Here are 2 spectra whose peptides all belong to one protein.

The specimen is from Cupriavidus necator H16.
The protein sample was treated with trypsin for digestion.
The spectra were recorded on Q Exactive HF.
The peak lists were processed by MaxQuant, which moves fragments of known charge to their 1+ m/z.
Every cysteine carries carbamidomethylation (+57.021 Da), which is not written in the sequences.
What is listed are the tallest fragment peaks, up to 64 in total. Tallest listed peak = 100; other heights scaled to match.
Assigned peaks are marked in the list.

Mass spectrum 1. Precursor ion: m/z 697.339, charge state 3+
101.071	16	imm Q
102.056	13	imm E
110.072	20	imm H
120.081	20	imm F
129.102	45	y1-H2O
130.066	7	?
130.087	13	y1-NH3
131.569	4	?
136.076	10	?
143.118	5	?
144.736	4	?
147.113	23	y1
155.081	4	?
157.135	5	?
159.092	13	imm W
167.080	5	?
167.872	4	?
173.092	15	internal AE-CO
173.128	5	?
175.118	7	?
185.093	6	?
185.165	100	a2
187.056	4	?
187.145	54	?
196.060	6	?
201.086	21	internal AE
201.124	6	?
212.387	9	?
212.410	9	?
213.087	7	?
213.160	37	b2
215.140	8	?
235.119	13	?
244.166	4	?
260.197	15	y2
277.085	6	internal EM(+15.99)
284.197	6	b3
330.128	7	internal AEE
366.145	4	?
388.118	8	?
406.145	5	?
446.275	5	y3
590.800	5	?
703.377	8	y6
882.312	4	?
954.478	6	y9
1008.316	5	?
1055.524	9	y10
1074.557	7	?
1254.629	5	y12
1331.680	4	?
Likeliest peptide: VIAEEM(+15.99)FAQTGGHGAEWLK 0.99

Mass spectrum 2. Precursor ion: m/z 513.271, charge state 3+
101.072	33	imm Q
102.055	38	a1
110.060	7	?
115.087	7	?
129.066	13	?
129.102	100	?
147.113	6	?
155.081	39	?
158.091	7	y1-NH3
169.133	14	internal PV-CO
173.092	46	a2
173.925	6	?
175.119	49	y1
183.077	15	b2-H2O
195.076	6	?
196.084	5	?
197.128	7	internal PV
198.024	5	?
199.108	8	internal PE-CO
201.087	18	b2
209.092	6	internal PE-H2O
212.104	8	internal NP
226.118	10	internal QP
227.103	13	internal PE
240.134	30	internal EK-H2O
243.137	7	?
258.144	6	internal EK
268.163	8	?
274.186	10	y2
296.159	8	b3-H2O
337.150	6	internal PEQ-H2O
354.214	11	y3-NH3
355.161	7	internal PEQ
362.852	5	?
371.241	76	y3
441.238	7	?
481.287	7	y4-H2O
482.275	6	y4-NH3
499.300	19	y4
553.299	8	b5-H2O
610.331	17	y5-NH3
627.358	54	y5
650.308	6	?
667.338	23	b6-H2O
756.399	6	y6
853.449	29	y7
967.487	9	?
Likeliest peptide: EALEKNPEQQPVR 0.99

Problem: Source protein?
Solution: Pilus assembly protein FimV (fimV, Q0K8H2).

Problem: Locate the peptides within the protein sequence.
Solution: EALEKNPEQQPVR (653-665), VIAEEMFAQTGGHGAEWLK (683-701).

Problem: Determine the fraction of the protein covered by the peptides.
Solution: Out of 951 residues, 32; that is 3%.